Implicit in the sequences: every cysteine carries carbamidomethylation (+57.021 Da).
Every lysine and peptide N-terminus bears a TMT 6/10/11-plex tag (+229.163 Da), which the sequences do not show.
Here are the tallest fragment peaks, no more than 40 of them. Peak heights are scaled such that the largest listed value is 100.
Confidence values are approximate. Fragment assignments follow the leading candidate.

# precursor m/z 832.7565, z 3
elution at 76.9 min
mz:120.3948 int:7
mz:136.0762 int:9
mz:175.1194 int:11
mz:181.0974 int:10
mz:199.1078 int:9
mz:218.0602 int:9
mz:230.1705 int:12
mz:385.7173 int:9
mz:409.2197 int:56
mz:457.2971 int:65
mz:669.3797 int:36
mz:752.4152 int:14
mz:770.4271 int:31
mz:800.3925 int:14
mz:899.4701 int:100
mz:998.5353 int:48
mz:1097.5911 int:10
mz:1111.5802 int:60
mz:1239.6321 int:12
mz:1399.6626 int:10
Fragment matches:
175.1194  y1
409.2197  y3
800.3925  y6
1111.5802  y9
1239.6321  y11
1399.6626  y12
457.2971  b2
669.3797  b4
770.4271  b5
899.4701  b6
998.5353  b7
1097.5911  b8
752.4152  b5-H2O
181.0974  PT-H2O internal
199.1078  PT internal
218.0602  CG internal
136.0762  imm(Y)
230.1705  tag ion
Possible identities:
- LNPDTEVVCGAPTIYLDYAR	very high
PTMs: only the fixed ones
Elemental formula: C108[13C]4H175N26[15N]O35S
Monoisotopic mass: 2495.2569 Da
Precursor mass error: -3.7 ppm
Bonds covered: 11 of 19
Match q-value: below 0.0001
Protein match: Triosephosphate isomerase B (tpi1b, Q90XG0)
Order not fixed by the main ion series: L1-N2, P3-D4, G10-A11, P12-I14, Y15-D17, Y18-A19

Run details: Sample from Danio rerio. Proteolysis: trypsin. Acquisition instrument: Q Exactive.